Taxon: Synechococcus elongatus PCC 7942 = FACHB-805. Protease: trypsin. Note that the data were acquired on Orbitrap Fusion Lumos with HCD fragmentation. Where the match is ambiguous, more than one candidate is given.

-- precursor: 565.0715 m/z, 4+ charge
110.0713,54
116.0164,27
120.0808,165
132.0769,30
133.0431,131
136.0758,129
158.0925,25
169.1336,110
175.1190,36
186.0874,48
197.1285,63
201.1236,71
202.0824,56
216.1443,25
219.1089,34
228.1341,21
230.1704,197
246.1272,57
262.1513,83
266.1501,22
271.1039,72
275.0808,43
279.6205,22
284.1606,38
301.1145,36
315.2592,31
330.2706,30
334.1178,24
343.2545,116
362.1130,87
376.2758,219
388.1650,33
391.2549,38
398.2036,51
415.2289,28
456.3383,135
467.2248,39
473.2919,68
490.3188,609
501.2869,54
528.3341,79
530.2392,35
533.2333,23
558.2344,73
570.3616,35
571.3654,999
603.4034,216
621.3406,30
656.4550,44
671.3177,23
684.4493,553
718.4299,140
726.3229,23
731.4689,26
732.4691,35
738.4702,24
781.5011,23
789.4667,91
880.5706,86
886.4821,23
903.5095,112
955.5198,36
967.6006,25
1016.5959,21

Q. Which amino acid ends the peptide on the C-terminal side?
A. Lysine, i.e. K.

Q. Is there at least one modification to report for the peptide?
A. Yes; a TMT 6/10/11-plex tag on the N-terminus, carbamidomethylation on C9 and a TMT 6/10/11-plex tag on K16.

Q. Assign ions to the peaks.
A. 376.2758 y1 +K(+229.16), 490.3188 y2 +N, 603.4034 y3 +I, 718.4299 y4 +D, 789.4667 y5 +A, 903.5095 y6 +N, 1016.5959 y7 +I, 343.2545 b1 +(+229.16)-L, 456.3383 b2 +I, 571.3654 b3 +D, 684.4493 b4 +I, 781.5011 b5 +P, 880.5706 b6 +V, 967.6006 b7 +S, 473.2919 y2-17, 886.4821 y6-17, 315.2592 a1, 656.4550 a4, 158.0925 NA-28 internal, 169.1336 PV-28 internal, 186.0874 NA internal, 197.1285 PV internal, 202.0824 SN internal, 228.1341 IN internal, 266.1501 PVS-18 internal, 275.0808 NC(+57.02) internal, 284.1606 PVS internal, 301.1145 NAD internal, 362.1130 SNC(+57.02) internal, 388.1650 NC(+57.02)I internal, 398.2036 PVSN internal, 558.2344 PVSNC(+57.02) internal, 671.3177 PVSNC(+57.02)I internal, 133.0431 imm. C(cam), 230.1704 intact tag

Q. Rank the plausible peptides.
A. (+229.16)-LIDIPVSNC(+57.02)INADINK(+229.16) (near certain, 99%)

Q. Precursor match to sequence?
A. The theoretical m/z is 565.0711, which gives an error of +0.7 ppm.

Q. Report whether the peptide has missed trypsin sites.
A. Zero.

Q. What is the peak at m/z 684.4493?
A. The annotation at m/z 684.4493 is b4, which stands for the first 4 residues (LIDI), charge 1+.